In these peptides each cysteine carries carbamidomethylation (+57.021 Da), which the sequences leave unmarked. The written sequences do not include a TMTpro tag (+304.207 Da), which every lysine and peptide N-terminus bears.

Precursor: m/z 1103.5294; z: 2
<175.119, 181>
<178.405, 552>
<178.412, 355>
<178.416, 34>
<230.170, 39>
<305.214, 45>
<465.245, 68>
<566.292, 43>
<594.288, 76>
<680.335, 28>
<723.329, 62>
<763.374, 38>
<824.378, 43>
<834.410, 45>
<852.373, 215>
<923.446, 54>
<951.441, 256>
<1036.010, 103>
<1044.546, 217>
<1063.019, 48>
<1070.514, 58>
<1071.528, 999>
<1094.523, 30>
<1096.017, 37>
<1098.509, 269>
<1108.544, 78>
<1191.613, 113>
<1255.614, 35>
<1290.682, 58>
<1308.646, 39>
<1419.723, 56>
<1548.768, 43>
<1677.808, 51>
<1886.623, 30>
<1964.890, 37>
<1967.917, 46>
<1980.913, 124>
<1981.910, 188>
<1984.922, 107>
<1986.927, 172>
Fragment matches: 175.119 -> y1, 566.292 -> y4, 680.335 -> y5, 1108.544 -> y9, 1255.614 -> y10, 465.245 -> b1, 594.288 -> b2, 723.329 -> b3, 852.373 -> b4, 951.441 -> b5, 1098.509 -> b6, 1308.646 -> b8, 763.374 -> y6-CH4SO, 834.410 -> y7-CH4SO, 1044.546 -> y9-CH4SO, 1191.613 -> y10-CH4SO, 1290.682 -> y11-CH4SO, 1419.723 -> y12-CH4SO, 1548.768 -> y13-CH4SO, 1677.808 -> y14-CH4SO, 824.378 -> a4, 923.446 -> a5, 1070.514 -> a6, 1071.528 -> parent-CH4SO 2+, 1094.523 -> parent-H2O 2+, 305.214 -> cleaved tag
Candidate: CEEEVFPLAM[Oxidation]NYLDR
Match confidence: high
Other contenders: none
Modifications: oxidation on M10
Elemental formula: C90[13C]7H149N21[15N]2O31S2
Monoisotopic mass: 2205.0407 Da
Explained intensity: 63%
Bond coverage: 10 of 14

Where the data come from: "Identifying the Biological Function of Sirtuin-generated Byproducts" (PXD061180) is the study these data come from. The analysed material came from Homo sapiens. Recorded for this sample: strain: HCT116; material: cell lysate; extract: soluble fraction after 48-58 °C heat gradient; multiplexed treatments: water control, O-acetyl-ADP-ribose, ADP-ribose, nicotinamide, NAD, AMP (1 mM each). The protein sample was treated with trypsin for digestion. Peptides were fragmented with HCD and the spectra were recorded on Orbitrap Fusion Lumos.